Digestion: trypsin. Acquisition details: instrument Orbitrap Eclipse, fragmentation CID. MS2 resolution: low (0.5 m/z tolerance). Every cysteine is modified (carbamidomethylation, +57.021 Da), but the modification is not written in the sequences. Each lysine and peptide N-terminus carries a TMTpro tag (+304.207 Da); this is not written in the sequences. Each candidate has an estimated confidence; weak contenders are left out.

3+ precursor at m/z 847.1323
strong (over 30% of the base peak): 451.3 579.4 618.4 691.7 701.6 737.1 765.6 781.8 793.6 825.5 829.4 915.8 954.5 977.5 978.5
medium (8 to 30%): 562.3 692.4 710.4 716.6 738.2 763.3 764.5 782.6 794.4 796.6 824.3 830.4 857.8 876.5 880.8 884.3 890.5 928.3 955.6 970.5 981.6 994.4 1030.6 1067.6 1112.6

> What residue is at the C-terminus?
Lysine, i.e. K.

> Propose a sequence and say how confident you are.
EETVLTPVEVAIEDMQK (0.99)

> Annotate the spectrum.
y1 at 451.3 | y2 at 579.4 | b10-H2O 2+ or y3-H2O at 692.4 | b10 2+ at 701.6 | y3 at 710.4 | b11 2+ at 737.1 | b4 at 763.3 | y11 2+ at 781.8 | b12 2+ at 793.6 | y4 at 825.5 | b5 at 876.5 | b14 2+ at 915.8 | y5 at 954.5 | y5 M+1 at 955.6 | b6 at 977.5 | b6 M+1 at 978.5 | y6 at 1067.6

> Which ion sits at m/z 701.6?
The ion b10 2+ accounts for m/z 701.6: the first 10 residues (EETVLTPVEV), charge 2+.

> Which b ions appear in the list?
b4, b5, b6, b10, b11, b12 and b14.

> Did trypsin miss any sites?
The peptide contains none.

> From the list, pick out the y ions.
y1, y2, y3, y4, y5, y6 and y11.